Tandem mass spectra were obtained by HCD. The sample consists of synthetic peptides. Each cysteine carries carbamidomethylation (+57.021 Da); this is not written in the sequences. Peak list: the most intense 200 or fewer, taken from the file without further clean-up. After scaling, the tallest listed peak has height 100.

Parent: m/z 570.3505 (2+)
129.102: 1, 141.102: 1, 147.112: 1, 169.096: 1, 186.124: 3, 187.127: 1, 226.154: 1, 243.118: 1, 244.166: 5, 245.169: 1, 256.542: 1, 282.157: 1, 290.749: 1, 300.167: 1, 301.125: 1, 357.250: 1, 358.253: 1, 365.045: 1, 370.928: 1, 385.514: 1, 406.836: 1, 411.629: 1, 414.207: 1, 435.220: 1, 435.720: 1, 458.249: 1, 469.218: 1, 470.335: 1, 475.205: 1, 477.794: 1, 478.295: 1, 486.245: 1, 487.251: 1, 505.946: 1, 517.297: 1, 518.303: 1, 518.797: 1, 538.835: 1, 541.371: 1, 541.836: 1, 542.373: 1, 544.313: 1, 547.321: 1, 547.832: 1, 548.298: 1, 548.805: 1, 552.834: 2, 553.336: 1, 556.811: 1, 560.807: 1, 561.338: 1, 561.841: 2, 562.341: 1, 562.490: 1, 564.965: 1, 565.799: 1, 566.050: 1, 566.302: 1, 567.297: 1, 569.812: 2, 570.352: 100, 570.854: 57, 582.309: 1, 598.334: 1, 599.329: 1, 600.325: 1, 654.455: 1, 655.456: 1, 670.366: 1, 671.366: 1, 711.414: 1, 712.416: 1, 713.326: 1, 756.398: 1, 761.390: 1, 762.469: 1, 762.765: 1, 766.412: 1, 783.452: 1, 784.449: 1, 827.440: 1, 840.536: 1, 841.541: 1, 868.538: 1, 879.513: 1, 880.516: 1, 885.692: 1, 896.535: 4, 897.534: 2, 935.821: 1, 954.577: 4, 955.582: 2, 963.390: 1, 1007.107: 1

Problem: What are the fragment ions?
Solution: 129.10 is y1-H2O; 147.11 is y1; 169.10 is b2-NH3; 186.12 is b2; 187.13 is b2 13C; 226.15 is y2-H2O; 244.17 is y2; 245.17 is y2 13C; 282.16 is b3-H2O; 300.17 is b3; 357.25 is y3; 358.25 is y3 13C; 458.25 is a4; 469.22 is b4-NH3; 470.34 is y4; 477.79 is y8++; 478.30 is y8++ 13C; 486.25 is b4; 487.25 is b4 13C; 541.37 is y5; 541.84 is y9++; 542.37 is y5 13C; 561.84 is prec-NH3++; 562.34 is prec-NH3++ 13C; 570.35 is prec++; 570.85 is prec++ 13C; 582.31 is b5-NH3; 599.33 is b5; 654.46 is y6; 655.46 is y6 13C; 670.37 is b6; 671.37 is b6 13C; 783.45 is b7; 784.45 is b7 13C; 840.54 is y7; 841.54 is y7 13C; 868.54 is a8; 879.51 is b8-NH3; 880.52 is b8-NH3 13C; 896.54 is b8; 897.53 is b8 13C; 954.58 is y8; 955.58 is y8 13C

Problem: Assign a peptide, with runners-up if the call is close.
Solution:
1. GKNWIALIPK | near certain

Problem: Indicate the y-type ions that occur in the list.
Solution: y1, y2, y3, y4, y5, y6, y7, y8 and y9.